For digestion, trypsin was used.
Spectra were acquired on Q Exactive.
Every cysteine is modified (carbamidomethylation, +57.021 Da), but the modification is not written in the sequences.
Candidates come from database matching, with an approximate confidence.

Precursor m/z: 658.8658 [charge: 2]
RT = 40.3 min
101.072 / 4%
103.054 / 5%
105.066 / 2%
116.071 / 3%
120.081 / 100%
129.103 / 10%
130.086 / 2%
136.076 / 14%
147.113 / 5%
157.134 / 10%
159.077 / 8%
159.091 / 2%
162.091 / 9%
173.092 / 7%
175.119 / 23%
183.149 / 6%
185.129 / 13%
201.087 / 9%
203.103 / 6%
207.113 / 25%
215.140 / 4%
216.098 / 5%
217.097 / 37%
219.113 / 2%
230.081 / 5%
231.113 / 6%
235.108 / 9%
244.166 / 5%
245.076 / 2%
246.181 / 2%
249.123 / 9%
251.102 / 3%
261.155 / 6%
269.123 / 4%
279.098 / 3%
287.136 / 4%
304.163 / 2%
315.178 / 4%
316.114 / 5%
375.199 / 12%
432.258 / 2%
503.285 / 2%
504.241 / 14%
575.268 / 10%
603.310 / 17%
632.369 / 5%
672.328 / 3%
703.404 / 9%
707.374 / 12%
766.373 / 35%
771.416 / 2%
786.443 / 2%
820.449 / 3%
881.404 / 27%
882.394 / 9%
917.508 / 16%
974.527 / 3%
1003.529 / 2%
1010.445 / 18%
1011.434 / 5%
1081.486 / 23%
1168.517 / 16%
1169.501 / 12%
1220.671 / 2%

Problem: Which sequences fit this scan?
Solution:
- IASQPIGFGAEVK [0.99]

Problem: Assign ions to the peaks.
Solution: 147.113: y1; 246.181: y2; 503.285: y5; 707.374: y7; 820.449: y8; 917.508: y9; 185.129: b2; 129.103: y1-H2O; 130.086: y1-NH3; 157.134: a2; 244.166: a3; 269.123: int ASQ-H2O; 287.136: int ASQ; 101.072: Imm-Q; 120.081: Imm-F
Further peaks fit a co-eluting peptide: FSAEDYVEAER (2+, m/z 658.30): 175.119: y1; 235.108: b2; 304.163: y2; 375.199: y3; 504.241: y4; 603.310: y5; 766.373: y6; 881.404: y7; 1010.445: y8; 1081.486: y9; 1168.517: y10